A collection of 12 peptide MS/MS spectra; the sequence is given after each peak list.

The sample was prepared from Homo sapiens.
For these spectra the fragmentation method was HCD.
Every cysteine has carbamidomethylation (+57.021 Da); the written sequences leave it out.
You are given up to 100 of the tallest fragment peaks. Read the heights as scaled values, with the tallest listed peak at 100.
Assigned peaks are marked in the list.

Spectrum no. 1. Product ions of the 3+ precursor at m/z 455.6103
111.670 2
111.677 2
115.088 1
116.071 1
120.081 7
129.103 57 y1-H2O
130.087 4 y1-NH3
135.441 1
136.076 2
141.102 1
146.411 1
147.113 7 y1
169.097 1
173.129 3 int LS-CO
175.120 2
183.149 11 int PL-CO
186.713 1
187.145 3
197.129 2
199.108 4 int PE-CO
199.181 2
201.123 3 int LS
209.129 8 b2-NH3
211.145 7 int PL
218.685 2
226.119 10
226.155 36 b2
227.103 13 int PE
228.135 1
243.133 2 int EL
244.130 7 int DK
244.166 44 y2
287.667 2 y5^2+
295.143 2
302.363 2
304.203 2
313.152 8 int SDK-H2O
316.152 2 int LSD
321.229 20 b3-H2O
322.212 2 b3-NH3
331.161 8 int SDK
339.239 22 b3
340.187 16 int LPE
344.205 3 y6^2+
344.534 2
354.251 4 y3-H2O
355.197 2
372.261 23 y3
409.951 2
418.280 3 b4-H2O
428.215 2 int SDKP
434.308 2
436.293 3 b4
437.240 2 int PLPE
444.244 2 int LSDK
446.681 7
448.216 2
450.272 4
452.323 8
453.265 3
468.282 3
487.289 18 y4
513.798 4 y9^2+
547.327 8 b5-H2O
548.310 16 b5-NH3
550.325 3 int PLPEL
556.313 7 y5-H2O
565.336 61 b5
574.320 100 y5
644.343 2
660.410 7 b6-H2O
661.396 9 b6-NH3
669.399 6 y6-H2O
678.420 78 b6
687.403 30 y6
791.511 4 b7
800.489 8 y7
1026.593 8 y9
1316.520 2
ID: KPLPELLSDKPK
Match confidence: 99%
Protein: Coiled-coil domain-containing protein 117 (CCDC117, Q8IWD4); Location: 212-223; Taxon: Homo sapiens; Measured neutral mass: 1363.809 Da; Order taken from the database: K1-P2

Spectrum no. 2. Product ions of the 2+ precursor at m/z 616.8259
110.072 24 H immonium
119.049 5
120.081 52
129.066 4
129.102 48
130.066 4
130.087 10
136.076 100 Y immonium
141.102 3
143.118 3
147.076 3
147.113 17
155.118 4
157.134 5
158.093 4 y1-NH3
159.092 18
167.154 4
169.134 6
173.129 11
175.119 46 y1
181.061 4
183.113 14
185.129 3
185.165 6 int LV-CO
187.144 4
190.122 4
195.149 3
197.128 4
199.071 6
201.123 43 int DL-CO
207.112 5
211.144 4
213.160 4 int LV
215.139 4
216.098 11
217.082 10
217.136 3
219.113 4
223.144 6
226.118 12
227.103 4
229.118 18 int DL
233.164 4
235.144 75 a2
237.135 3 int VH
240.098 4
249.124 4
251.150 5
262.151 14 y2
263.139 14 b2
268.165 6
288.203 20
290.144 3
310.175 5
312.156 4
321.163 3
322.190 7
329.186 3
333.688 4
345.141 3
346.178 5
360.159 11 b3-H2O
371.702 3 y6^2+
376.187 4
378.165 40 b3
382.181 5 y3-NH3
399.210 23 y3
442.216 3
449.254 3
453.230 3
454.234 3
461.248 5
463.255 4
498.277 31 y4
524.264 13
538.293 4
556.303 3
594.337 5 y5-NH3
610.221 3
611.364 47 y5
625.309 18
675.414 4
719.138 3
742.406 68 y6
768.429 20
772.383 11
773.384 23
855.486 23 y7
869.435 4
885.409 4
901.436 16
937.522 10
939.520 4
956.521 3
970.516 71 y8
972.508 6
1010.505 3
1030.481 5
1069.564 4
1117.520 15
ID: YVDLMLVHSR
Match confidence: 99%
Protein: N-acetyllactosaminide beta-1,3-N-acetylglucosaminyltransferase 2 (B3GNT2, Q9NY97); Location: 369-378; Taxon: Homo sapiens; Measured neutral mass: 1231.637 Da; Order taken from the database: Y1-V2

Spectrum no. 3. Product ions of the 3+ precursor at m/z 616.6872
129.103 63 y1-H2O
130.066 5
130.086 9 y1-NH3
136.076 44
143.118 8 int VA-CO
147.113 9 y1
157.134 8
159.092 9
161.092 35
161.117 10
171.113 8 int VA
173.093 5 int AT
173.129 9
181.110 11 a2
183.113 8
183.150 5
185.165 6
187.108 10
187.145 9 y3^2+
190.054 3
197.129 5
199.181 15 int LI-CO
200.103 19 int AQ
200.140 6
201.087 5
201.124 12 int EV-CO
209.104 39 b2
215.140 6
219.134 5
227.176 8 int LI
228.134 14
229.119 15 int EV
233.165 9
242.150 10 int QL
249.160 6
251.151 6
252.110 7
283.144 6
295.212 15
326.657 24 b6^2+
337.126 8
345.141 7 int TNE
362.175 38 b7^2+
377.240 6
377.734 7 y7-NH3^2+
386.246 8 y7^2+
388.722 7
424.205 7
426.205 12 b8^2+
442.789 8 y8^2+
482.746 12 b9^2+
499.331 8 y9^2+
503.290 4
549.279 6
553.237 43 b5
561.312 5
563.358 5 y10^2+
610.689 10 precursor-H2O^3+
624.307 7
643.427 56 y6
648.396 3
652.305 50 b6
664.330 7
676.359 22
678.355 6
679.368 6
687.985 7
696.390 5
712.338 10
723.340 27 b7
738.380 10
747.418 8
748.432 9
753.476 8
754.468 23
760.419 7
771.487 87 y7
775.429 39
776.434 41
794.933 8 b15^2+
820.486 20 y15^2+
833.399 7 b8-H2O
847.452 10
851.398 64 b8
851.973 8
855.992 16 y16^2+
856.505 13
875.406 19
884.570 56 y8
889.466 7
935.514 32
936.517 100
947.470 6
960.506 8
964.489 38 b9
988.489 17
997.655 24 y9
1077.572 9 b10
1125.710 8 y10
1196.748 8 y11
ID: HATNEVAQLIQGGRLIK
Match confidence: 99%
Protein: Mitochondrial pyruvate carrier 1 (MPC1, Q9Y5U8); Location: 84-100; Taxon: Homo sapiens; Measured neutral mass: 1847.040 Da; Order taken from the database: T3-E5, G12-R14

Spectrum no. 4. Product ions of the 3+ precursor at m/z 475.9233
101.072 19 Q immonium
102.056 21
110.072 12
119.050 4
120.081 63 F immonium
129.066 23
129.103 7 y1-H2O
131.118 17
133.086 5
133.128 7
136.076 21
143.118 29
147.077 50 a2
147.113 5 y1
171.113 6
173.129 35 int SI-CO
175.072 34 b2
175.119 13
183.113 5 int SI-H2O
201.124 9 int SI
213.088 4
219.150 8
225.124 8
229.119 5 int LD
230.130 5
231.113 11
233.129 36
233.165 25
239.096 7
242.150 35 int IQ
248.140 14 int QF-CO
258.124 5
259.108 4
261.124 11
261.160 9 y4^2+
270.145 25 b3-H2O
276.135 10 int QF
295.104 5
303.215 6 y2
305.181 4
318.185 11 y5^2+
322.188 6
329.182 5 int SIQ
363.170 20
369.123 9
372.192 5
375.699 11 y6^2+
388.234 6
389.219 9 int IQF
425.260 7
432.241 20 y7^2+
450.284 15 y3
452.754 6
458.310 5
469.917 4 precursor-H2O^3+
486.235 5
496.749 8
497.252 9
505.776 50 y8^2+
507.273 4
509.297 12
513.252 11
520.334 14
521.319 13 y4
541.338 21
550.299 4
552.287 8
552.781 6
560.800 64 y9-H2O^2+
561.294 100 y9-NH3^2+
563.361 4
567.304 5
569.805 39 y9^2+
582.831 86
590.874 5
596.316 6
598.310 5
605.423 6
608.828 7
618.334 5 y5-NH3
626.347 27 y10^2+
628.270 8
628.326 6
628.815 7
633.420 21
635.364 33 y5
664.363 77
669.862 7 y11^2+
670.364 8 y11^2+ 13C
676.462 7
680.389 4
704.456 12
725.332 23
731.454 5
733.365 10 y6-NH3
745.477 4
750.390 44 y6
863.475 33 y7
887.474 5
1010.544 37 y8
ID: SSIQFLDNAFRK
Match confidence: 99%
Protein: N-acetylglucosamine-6-sulfatase (GNS, P15586); Location: 280-291; Taxon: Homo sapiens; Measured neutral mass: 1424.748 Da; Order taken from the database: none

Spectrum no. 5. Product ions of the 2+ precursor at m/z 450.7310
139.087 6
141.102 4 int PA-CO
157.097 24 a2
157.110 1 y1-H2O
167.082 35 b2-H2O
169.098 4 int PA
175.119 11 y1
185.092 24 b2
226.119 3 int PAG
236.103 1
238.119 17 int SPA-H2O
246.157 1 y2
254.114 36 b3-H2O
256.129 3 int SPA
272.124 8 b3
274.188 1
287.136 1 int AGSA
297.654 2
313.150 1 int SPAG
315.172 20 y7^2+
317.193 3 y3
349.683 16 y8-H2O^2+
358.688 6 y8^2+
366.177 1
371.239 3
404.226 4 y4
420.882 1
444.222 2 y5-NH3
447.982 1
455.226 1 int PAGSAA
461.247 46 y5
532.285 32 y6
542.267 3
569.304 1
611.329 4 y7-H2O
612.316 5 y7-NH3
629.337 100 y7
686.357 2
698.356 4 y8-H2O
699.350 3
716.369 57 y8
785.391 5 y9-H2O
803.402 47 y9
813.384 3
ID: PSSPAGSAAR
Match confidence: 99%
Protein: Coiled-coil domain-containing protein 117 (CCDC117, Q8IWD4); Location: 51-60; Taxon: Homo sapiens; Measured neutral mass: 899.447 Da; Order taken from the database: none

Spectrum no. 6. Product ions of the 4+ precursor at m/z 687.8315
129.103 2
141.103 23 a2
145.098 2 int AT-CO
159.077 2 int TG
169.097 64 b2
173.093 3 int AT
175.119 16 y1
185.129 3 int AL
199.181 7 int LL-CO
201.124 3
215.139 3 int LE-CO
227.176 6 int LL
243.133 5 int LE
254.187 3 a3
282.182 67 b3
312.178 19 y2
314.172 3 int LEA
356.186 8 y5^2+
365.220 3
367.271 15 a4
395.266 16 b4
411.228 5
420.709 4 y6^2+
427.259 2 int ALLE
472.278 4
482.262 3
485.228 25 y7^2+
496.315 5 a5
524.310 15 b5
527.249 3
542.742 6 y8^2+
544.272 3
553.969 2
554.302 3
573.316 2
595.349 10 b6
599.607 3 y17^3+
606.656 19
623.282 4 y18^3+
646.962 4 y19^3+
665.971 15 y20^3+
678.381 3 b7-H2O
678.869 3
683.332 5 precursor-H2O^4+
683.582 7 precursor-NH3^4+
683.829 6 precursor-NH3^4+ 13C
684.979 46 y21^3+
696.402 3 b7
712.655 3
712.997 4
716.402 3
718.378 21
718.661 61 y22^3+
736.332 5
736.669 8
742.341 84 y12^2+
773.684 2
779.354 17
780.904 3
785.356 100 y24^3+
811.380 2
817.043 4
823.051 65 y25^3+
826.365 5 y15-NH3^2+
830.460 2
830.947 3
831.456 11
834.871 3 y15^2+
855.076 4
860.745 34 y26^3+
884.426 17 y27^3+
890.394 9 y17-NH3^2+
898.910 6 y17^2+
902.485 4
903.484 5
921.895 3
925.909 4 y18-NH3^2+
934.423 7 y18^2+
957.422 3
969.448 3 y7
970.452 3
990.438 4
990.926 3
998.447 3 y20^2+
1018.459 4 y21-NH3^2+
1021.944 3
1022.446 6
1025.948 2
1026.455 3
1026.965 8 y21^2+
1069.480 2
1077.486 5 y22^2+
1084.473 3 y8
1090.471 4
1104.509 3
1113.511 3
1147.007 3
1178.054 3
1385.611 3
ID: PALLEATGGAAGAGGAGRGEDEENREHR
Match confidence: 99%
Protein: BTB/POZ domain-containing adapter for CUL3-mediated RhoA degradation protein 1 (KCTD13, Q8WZ19); Location: 277-304; Taxon: Homo sapiens; Measured neutral mass: 2747.297 Da; Order taken from the database: G12-A13, G14-A16, G17-E20, N24-E26

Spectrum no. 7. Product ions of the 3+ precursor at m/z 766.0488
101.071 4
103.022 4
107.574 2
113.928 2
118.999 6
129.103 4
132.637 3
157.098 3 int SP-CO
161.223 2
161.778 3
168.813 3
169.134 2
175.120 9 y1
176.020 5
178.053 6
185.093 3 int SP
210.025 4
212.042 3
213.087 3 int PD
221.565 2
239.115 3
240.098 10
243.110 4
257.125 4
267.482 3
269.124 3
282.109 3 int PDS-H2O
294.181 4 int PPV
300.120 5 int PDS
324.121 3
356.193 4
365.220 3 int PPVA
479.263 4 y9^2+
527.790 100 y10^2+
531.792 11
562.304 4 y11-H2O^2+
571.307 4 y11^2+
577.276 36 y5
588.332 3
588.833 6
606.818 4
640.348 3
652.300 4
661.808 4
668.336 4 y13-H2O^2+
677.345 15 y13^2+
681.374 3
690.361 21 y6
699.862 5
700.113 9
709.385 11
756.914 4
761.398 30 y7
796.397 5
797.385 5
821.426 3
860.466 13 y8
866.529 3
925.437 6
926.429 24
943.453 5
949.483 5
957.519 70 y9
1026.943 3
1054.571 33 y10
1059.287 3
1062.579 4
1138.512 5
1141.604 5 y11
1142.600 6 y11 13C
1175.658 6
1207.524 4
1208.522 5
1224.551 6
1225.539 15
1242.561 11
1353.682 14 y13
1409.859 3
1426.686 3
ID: (ac)-DDAKVKDEPDSPPVALGMVDR
Match confidence: 90%
Protein: Sterol regulatory element-binding protein 2 (SREBF2, Q12772); Location: 459-479; Taxon: Homo sapiens; Measured neutral mass: 2295.125 Da; Order taken from the database: D1-E8, P9-D10, G17-D20

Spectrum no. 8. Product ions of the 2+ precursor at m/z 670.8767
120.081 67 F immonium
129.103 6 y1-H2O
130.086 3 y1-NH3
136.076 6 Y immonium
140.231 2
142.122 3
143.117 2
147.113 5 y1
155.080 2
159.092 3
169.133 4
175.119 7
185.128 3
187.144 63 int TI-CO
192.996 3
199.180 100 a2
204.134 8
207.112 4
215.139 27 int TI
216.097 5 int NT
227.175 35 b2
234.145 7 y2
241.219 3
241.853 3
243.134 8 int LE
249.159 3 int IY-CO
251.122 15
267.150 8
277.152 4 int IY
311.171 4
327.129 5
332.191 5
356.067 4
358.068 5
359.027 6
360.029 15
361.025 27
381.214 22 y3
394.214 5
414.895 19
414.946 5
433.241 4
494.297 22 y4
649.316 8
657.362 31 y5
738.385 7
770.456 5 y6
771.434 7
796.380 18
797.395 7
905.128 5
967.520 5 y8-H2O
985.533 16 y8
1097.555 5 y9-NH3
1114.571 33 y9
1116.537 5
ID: ILENTIYLFSK
Match confidence: 99%
Protein: Methylcrotonoyl-CoA carboxylase subunit alpha, mitochondrial (MCCC1, Q96RQ3); Location: 613-623; Taxon: Homo sapiens; Measured neutral mass: 1339.739 Da; Order taken from the database: N4-T5

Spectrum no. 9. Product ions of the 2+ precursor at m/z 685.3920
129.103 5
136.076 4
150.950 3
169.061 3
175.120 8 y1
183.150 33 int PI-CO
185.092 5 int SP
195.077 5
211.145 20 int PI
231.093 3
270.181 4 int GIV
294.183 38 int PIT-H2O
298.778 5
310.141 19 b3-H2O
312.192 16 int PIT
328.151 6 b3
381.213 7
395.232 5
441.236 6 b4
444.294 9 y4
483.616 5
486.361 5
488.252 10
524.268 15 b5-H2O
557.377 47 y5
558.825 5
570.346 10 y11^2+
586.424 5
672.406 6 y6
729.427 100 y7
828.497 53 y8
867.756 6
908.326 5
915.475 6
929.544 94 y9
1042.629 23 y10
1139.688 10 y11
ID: (ac)-TSPITVGDLGIVR
Match confidence: 99%
Protein: Probable splicing factor YJU2B (YJU2B, P13994); Location: 285-297; Taxon: Homo sapiens; Measured neutral mass: 1368.769 Da; Order taken from the database: T1-S2, G10-V12

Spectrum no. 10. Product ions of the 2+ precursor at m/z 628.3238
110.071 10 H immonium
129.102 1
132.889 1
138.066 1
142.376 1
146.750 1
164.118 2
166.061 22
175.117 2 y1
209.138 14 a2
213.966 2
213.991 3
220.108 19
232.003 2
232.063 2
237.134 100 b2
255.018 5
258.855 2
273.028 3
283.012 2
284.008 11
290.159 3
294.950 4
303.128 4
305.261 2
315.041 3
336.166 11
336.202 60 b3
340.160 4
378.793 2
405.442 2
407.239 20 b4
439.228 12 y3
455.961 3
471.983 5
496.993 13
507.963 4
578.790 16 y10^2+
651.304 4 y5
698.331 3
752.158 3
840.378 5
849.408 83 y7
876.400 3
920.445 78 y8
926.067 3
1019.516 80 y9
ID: VHVAPTPDTYR
Match confidence: 99%
Protein: Ethanolamine-phosphate phospho-lyase (ETNPPL, Q8TBG4); Location: 165-175; Taxon: Homo sapiens; Measured neutral mass: 1254.633 Da; Order taken from the database: P5-T6, P7-D8, T9-Y10

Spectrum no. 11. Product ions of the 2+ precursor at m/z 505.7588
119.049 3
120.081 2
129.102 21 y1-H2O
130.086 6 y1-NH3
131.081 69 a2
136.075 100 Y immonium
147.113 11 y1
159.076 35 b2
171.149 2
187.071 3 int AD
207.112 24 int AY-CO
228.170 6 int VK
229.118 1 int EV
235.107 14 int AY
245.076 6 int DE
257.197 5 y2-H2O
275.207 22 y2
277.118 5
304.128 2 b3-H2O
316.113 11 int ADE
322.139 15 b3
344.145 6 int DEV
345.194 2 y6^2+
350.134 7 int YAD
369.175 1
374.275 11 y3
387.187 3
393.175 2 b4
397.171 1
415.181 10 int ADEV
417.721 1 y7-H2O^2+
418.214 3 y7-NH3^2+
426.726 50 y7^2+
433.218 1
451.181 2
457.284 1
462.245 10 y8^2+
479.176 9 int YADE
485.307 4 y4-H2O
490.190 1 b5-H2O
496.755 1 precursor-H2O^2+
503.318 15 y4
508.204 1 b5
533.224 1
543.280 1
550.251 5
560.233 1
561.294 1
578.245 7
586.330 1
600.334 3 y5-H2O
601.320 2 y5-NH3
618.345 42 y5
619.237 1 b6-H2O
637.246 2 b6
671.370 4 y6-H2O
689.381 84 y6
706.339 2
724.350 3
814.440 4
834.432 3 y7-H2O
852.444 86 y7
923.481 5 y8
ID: SAYADEVKK
Match confidence: 99%
Protein: Ethanolamine-phosphate phospho-lyase (ETNPPL, Q8TBG4); Location: 187-195; Taxon: Homo sapiens; Measured neutral mass: 1009.503 Da; Order taken from the database: none

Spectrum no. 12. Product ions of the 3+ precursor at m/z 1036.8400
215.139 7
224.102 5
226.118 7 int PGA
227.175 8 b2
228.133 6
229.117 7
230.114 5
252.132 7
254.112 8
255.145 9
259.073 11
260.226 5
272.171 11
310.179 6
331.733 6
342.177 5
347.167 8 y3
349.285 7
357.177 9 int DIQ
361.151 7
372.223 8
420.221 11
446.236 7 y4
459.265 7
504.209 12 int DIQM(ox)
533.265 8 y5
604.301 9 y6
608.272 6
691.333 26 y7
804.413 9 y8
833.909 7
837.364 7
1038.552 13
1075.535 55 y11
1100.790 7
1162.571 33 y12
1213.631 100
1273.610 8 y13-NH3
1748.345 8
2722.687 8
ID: LLLWFPGARCDIQM(ox)TQSPSSLSASVGDR
Match confidence: 90%
Protein: Immunoglobulin kappa variable 1-17 (IGKV1-17, P01599); Location: 13-40; Taxon: Homo sapiens; Measured neutral mass: 3107.498 Da; Order taken from the database: L3-Q16, P18-S20, G26-R28